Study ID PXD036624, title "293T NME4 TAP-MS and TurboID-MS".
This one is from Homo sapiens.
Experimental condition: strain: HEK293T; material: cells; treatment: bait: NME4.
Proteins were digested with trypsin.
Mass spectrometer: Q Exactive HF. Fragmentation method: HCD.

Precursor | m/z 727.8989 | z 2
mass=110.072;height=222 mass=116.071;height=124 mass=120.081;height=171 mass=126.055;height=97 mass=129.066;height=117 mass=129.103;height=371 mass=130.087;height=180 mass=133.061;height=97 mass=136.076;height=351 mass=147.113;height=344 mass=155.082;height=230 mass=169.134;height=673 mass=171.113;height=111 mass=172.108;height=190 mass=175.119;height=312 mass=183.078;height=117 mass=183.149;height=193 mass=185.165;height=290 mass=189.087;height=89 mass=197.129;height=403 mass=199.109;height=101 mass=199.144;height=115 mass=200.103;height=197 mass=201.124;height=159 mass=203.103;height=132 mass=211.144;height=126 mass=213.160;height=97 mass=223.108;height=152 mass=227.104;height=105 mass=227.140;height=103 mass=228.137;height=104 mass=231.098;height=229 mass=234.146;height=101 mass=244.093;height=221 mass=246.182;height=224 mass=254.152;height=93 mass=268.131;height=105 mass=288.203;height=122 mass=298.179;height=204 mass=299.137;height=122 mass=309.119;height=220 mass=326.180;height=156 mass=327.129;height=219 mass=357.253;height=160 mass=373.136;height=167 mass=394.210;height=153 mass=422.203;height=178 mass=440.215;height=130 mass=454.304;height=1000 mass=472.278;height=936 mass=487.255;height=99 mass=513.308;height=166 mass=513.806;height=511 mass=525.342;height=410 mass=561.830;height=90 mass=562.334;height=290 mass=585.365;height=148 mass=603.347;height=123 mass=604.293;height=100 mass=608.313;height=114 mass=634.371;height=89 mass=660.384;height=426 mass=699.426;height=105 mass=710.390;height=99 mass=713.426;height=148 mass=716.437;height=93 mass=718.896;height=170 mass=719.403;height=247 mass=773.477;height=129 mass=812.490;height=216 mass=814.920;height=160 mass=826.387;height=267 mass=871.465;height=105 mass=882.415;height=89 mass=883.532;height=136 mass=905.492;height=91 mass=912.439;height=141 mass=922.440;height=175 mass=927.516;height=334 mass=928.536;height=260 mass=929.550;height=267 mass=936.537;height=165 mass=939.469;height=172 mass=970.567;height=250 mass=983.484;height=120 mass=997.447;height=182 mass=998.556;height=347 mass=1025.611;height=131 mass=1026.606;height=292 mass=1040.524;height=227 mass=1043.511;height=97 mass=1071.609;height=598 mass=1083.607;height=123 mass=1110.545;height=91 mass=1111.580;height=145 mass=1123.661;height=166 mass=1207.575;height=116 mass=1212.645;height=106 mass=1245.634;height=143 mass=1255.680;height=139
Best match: QAGSLASLSDAPPLK (very high)
PTMs: none; Formula: C63H107N17O22; Precursor mass error: +3.8 ppm; Species: Homo sapiens; Measured neutral mass: 1453.783 Da
Peak annotations: y4 454.304, y5 525.342, y1-H2O 129.103, y10 998.556, y1 147.113, y9 927.516, prec-H2O++ iso1 719.403, b4-NH3 327.129, b2 200.103, a2 172.108, y1-NH3 130.087, prec-H2O++ 718.896, y3 357.253, b10-H2O 912.439, b5-NH3 440.215, b11-H2O 983.484, b2-NH3 183.078, b8-H2O 710.390